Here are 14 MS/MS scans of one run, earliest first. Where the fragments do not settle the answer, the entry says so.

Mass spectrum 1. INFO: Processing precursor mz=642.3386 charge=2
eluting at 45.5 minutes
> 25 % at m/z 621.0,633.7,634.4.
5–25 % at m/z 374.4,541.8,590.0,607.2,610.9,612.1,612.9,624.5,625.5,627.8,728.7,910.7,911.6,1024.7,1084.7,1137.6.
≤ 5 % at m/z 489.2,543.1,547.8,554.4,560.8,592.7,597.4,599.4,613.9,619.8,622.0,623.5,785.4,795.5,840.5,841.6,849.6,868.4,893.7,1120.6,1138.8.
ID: [Carbamyl]-RPEQLQDNLK [high]
Interpreted peaks: 374.4 y3 | 543.1 y9^2+ | 554.4 b4 | 599.4 y5-H2O | 633.7 precursor-H2O^2+ | 795.5 b6 | 893.7 b7-NH3 | 910.7 b7 | 911.6 b7 isotope | 1024.7 b8 | 1084.7 y9 | 1120.6 b9-NH3 | 1137.6 b9 | 1138.8 b9 isotope

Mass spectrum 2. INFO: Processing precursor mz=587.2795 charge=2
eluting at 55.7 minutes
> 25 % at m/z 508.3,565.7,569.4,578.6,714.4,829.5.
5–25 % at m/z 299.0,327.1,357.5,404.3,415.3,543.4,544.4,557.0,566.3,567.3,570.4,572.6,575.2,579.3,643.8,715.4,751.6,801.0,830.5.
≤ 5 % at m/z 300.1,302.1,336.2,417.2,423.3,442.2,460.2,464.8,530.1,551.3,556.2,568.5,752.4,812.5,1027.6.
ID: [Carbamyl]-DSVDFYTRK [high]
Interpreted peaks: 327.1 b3-H2O | 404.3 y3 | 415.3 y6^2+ | 442.2 b4-H2O | 460.2 b4 | 464.8 y7^2+ | 508.3 y8^2+ | 578.6 precursor-H2O^2+ | 714.4 y5 | 715.4 y5 isotope | 812.5 y6-NH3 | 829.5 y6 | 830.5 y6 isotope | 1027.6 b8

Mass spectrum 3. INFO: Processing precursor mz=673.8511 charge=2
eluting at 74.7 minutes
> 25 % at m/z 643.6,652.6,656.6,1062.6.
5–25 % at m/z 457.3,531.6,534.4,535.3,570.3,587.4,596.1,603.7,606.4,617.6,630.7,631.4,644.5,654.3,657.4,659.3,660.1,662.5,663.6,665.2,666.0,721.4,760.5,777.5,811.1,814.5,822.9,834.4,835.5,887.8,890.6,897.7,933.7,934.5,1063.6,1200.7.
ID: [Carbamyl]-LKEVLDAC[Carbamidomethyl]DIK [moderate]; LK[Carbamyl]EVLDAC[Carbamidomethyl]DIK [very low]
Interpreted peaks, assuming the first: 535.3 y4 | 596.1 y10^2+ | 606.4 y5 | 665.2 precursor-H2O^2+ | 721.4 y6 | 834.4 y7 | 835.5 y7 isotope | 933.7 y8 | 934.5 y8 isotope | 1062.6 y9 | 1063.6 y9 isotope | 1200.7 b10

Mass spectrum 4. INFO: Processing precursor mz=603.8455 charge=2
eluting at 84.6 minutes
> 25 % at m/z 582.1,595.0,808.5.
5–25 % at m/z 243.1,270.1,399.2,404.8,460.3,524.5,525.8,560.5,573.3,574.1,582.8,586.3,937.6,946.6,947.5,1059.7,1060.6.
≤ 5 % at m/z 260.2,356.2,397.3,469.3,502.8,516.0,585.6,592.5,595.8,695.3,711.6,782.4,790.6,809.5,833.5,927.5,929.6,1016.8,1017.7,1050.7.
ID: [Carbamyl]-LLEPSQVHLK [high]
Interpreted peaks: 260.2 y2 | 270.1 b2 | 356.2 y6^2+ | 397.3 y3 | 399.2 b3 | 404.8 y7^2+ | 460.3 y8-H2O^2+ | 469.3 y8^2+ | 595.0 precursor-H2O^2+ | 790.6 y7-H2O | 808.5 y7 | 809.5 y7 isotope | 929.6 b8-H2O | 937.6 y8 | 947.5 b8 | 1050.7 y9 | 1060.6 b9

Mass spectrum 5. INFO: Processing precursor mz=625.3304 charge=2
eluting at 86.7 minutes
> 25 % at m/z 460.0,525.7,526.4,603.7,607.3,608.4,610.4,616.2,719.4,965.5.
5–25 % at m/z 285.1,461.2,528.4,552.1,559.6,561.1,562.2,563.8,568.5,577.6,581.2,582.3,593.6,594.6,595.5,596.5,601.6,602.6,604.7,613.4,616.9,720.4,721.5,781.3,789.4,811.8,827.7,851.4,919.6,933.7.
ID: [Carbamyl]-AGLNYNIVGGTK [very low]
Interpreted peaks: 285.1 b3 | 461.2 y5 | 562.2 b5 | 568.5 y11^2+ | 616.2 precursor-H2O^2+ | 789.4 b7 | 851.4 y8 | 965.5 y9

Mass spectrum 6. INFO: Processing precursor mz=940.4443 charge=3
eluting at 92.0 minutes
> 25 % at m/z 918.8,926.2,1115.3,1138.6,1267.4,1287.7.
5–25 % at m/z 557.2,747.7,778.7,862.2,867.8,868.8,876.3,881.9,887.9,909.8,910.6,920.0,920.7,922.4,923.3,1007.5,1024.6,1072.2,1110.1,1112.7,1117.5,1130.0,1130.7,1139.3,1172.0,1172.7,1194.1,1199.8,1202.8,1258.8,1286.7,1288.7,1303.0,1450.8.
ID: SAQEQGK[Carbamyl]DYTIWAVSGDSVQNHIDK [very low]
Interpreted peaks: 557.2 y15^3+ or y10^2+ | 778.7 y14^2+ | 887.9 y23^3+ | 922.4 y8-H2O | 923.3 y8-H2O isotope | 1024.6 y18^2+ or b19-H2O^2+ | 1110.1 y19^2+ | 1112.7 y10 | 1138.6 y20^2+ | 1199.8 y11 | 1202.8 y21^2+ | 1267.4 y22^2+ | 1450.8 b12

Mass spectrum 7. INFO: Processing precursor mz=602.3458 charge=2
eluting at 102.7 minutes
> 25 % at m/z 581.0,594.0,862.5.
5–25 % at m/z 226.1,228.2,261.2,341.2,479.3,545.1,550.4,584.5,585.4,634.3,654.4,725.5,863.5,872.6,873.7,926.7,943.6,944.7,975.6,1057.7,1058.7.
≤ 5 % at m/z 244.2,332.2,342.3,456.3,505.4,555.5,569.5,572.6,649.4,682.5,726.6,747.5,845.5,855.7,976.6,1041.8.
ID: [Carbamyl]-LREIVAFANK [moderate]
Interpreted peaks: 244.2 y2-NH3 | 261.2 y2 | 332.2 y3 | 479.3 y4 | 550.4 y5 | 555.5 b4 | 649.4 y6 | 654.4 b5 | 725.5 b6 | 726.6 b6 isotope | 855.7 b7-NH3 | 872.6 b7 | 926.7 b8-NH3 | 943.6 b8 | 944.7 b8 isotope | 1057.7 b9

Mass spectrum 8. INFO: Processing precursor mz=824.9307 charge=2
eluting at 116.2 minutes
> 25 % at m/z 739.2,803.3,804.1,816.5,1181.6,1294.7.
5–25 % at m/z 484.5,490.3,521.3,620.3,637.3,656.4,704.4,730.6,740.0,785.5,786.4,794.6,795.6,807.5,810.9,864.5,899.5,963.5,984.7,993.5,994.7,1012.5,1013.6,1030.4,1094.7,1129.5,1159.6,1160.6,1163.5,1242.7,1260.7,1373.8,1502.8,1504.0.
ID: [Carbamyl]-EVRIDENIFTLEK [moderate]
Interpreted peaks: 490.3 y4 | 620.3 y5-NH3 | 637.3 y5 | 656.4 b5 | 739.2 y12^2+ | 785.5 b6 | 864.5 y7 | 899.5 b7 | 993.5 y8 | 994.7 y8 isotope | 1012.5 b8 | 1013.6 b8 isotope | 1159.6 b9 | 1160.6 b9 isotope | 1242.7 b10-H2O | 1260.7 b10 | 1373.8 b11 | 1502.8 b12 | 1504.0 b12 isotope

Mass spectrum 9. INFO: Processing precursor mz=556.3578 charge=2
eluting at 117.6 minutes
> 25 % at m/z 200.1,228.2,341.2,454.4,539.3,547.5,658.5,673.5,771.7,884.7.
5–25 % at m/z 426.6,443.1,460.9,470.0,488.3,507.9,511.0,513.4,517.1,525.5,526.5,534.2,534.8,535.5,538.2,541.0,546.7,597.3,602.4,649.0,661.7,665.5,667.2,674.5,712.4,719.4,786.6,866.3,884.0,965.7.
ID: [Carbamidomethyl]-GLLIGIELVK [moderate]
Interpreted peaks: 200.1 a2 | 228.2 b2 | 341.2 b3 | 443.1 y8^2+ | 454.4 b4 | 488.3 y4 | 547.5 precursor-H2O^2+ | 658.5 y6 | 771.7 y7 | 884.7 y8 | 965.7 b9

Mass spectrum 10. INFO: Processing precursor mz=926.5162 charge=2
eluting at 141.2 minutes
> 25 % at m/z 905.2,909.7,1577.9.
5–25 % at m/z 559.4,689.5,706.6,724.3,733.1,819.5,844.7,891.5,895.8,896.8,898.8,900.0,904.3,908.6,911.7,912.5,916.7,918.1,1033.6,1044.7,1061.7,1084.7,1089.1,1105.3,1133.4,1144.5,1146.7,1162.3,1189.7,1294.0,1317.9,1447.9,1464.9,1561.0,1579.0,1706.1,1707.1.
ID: [Carbamyl]-RFLVFLNGAQQFIQK [moderate]
Interpreted peaks: 559.4 b4 | 689.5 b5-NH3 | 706.6 b5 | 733.1 b12^2+ | 819.5 b6 | 916.7 b7-NH3 | 1033.6 y9 | 1044.7 b9-NH3 | 1061.7 b9 | 1146.7 y10 | 1189.7 b10 | 1294.0 y11 | 1317.9 b11 | 1447.9 b12-NH3 | 1464.9 b12 | 1561.0 b13-NH3 | 1577.9 b13 | 1579.0 b13 isotope | 1706.1 b14 | 1707.1 b14 isotope

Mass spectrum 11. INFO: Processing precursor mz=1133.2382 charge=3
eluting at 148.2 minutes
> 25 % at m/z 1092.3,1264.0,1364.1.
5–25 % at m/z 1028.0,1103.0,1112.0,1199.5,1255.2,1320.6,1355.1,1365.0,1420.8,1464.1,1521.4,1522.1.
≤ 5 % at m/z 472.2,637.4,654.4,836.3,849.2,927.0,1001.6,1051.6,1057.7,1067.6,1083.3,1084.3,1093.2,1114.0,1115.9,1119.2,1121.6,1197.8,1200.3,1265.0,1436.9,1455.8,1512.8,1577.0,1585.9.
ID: [Carbamidomethyl]-GNQDSISLETIEPFLFLSIDQENGNYRIK [very low]
Interpreted peaks: 472.2 b4 | 654.4 b6-H2O | 849.2 y14^2+ | 1001.6 b9 | 1028.0 y17^2+ | 1083.3 y18-H2O^2+ | 1092.3 y18^2+ | 1121.6 y9 | 1197.8 b11-H2O | 1199.5 y20^2+ | 1264.0 y21^2+ | 1320.6 y22^2+ | 1364.1 y23^2+ | 1436.9 y12 | 1464.1 y25^2+ | 1521.4 y26^2+

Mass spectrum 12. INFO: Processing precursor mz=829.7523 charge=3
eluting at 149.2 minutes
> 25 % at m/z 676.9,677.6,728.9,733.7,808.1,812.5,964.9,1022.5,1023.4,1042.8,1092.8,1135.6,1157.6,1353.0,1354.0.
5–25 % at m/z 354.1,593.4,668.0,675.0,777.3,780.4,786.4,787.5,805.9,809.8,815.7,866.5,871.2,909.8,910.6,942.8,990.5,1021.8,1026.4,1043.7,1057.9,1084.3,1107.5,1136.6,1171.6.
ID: [Carbamyl]-AMQDAGYEIIPVNPTIDEALGVK [very low]
Interpreted peaks: 676.9 y13^2+ | 733.7 y14^2+ | 780.4 b7 | 964.9 y18^2+ | 1022.5 b9 | 1023.4 b9 isotope | 1042.8 y10 | 1043.7 y10 isotope | 1057.9 y20^2+ | 1084.3 b20-H2O^2+ | 1135.6 b10 | 1136.6 b10 isotope | 1353.0 y13 | 1354.0 y13 isotope

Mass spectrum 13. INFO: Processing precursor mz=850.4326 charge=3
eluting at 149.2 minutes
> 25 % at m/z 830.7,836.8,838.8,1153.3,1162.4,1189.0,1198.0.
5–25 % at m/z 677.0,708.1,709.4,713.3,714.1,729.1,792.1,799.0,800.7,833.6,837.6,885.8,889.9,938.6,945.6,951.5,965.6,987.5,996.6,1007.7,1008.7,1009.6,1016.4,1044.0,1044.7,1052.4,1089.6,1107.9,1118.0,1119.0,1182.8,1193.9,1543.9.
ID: [Carbamyl]-IASDNDILDSISRVGLENFNSVK [very low]
Interpreted peaks: 800.7 b15^2+ | 889.9 y16^2+ | 1007.7 y9 | 1008.7 y9 isotope | 1089.6 y10-NH3 | 1182.8 b11-H2O

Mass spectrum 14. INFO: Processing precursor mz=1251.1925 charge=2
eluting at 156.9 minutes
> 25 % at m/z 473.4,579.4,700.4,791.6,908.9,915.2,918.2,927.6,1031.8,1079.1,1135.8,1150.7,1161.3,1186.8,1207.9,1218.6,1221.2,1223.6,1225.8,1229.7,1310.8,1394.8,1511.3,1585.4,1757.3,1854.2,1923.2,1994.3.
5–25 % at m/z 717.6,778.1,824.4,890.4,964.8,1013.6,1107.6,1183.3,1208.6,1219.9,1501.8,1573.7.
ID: no peptide assigned

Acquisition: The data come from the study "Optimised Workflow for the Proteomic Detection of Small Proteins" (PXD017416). Species sampled: Bacillus subtilis subsp. subtilis str. 168. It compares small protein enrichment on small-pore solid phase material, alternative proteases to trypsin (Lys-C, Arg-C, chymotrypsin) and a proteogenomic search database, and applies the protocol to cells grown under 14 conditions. Experimental condition: strain: 168 trp+; material: cells; extract: Lys-C digest; method: LTQ Orbitrap Elite, CID. The digestion used trypsin. Fragmentation = CID. Fragment masses are of low resolution, good to about 0.5 m/z.